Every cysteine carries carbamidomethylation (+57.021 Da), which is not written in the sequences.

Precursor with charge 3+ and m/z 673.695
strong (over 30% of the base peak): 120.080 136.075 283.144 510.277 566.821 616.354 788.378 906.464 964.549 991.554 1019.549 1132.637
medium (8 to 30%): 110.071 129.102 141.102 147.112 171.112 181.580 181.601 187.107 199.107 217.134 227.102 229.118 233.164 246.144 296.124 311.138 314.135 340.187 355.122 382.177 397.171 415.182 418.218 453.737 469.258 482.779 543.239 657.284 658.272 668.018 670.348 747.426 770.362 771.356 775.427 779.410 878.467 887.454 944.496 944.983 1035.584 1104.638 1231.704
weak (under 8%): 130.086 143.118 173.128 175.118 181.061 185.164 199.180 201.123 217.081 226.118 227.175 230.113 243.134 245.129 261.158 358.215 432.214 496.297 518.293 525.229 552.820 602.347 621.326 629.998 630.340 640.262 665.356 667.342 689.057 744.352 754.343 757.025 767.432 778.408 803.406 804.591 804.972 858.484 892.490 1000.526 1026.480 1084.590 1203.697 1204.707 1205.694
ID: FNRPFLMIIVPTDTQNI
Match confidence: 99%
PTMs: none; Calculated monoisotopic mass: 2018.0659 Da; Share of listed intensity explained: 59%; Bond coverage: 8 of 16; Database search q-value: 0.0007; Protein: Alpha-1-antichymotrypsin (SERPINA3, P01011); Residues: 395-411; Species: Homo sapiens; Measured neutral mass: 2018.063 Da; Peptide ends: one end was not made by the enzyme; Order taken from the database: F1-R3, P4-L6, P11-Q15
Marked peaks:
120.080: F immonium
171.112: internal PT-28
199.107: internal PT
199.180: internal II-28
217.081: internal TD
217.134: internal PF-28
227.175: internal II
229.118: y2-17
230.113: internal TQ
233.164: internal FL-28
245.129: internal PF
246.144: y2
261.158: internal FL
296.124: internal PTD-18
314.135: internal PTD
358.215: internal PFL
415.182: internal PTDT
418.218: b3
453.737: b7^2
510.277: b8^2
543.239: internal PTDTQ
566.821: b9^2
616.354: b10^2
657.284: internal PTDTQN
668.018: precursor-17^3
747.426: a6
770.362: y7-18
771.356: y7-17
775.427: b6
788.378: y7
878.467: b15-18^2
887.454: y8
906.464: b7
944.496: b16^2
991.554: a8
1000.526: y9
1019.549: b8
1104.638: a9
1132.637: b9
1231.704: b10

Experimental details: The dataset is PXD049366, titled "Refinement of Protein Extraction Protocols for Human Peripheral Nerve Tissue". The origin of the sample is Homo sapiens. Recorded for this sample: material: sural nerve tissue, fresh frozen; extract: RIPA buffer then 8 M urea, Bullet Blender; dose: 4700 µg tissue. Digested with trypsin. Peptides were fragmented with HCD and the spectra were recorded on Orbitrap Eclipse.